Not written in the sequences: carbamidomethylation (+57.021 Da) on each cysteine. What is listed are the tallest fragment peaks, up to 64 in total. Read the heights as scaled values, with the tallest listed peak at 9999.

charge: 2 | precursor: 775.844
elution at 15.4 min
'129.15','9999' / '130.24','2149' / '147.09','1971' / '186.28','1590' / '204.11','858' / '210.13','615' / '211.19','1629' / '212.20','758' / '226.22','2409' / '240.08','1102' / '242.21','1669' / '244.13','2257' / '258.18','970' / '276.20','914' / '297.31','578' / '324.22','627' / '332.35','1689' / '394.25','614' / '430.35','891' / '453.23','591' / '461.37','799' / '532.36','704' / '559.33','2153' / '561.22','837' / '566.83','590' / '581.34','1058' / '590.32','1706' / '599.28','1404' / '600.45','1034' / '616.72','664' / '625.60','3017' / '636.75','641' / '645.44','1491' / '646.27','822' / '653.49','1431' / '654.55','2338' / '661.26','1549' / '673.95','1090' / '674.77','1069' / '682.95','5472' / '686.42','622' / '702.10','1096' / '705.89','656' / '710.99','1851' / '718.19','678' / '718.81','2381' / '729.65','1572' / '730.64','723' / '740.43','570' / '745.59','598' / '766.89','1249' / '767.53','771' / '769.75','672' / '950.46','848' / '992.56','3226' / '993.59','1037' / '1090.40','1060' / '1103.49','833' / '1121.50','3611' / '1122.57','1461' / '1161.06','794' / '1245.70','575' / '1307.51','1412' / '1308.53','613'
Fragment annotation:
147.09 → y(1) +K
244.13 → y(2) +P
258.18 → b(2) +KE
590.32 → b(6)
1307.51 → b(12)
654.55 → b(12)^2+
129.15 → y(1)-18
226.22 → y(2)-18
240.08 → b(2)-18
766.89 → prec-18^2+
1308.53 → b(12) isotope
Assignment: KETSSGEDQESEPK
Chance of being right: 65%
Alternative assignments: anything else [35%]
Precursor neutral mass: 1549.673 Da

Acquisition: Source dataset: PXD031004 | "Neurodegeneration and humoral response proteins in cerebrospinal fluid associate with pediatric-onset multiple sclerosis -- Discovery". The biological material was derived from Homo sapiens. Sample details: material: cerebrospinal fluid; time: first demyelinating attack. The digest was prepared with trypsin. The instrument in this experiment was Orbitrap Fusion. Fragments were measured at unit resolution, so match them within 0.5 m/z.